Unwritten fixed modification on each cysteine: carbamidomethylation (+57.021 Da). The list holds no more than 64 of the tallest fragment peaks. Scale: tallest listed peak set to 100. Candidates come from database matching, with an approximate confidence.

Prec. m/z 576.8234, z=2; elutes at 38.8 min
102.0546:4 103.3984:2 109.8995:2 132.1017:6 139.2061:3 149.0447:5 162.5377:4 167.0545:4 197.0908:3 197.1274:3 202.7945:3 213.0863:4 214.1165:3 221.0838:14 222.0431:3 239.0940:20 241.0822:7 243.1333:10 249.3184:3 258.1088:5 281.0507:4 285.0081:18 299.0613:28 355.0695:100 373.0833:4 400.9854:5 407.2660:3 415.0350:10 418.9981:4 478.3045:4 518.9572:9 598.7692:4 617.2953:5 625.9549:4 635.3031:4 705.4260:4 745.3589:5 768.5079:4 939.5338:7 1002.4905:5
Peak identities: y3 +FLK = 407.2660 | y4 +A = 478.3045 | y6 +QV = 705.4260 | y8 +SF = 939.5338 | b2 +VN = 214.1165 | b2-NH3 = 197.0908
Sequence: VNSFQVAFLK (strong)
Modified residues: none | Molecular formula: C55H85N13O14 | Theoretical neutral mass: 1151.6339 Da | Precursor mass error: -1.4 ppm | Explained intensity: 7% | Bonds covered: 4 of 9 | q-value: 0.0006 | Protein match: E3 ubiquitin-protein ligase E3D (UBE3D, Q7Z6J8) | Position in protein: 379-388 | Observed mass: 1151.632 Da | Order not shown by the fragments: V1-N2, S3-F4, Q5-V6, F8-K10

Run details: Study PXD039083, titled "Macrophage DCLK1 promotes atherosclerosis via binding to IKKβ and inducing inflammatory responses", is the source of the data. Biological source: Homo sapiens. Conditions of this sample: strain: HEK293T; material: cell lysate immunoprecipitate; genotype: Flag-DCLK1 overexpression; extract: co-immunoprecipitation. Proteolysis was carried out with trypsin. Run on Q Exactive Plus, fragmented with HCD.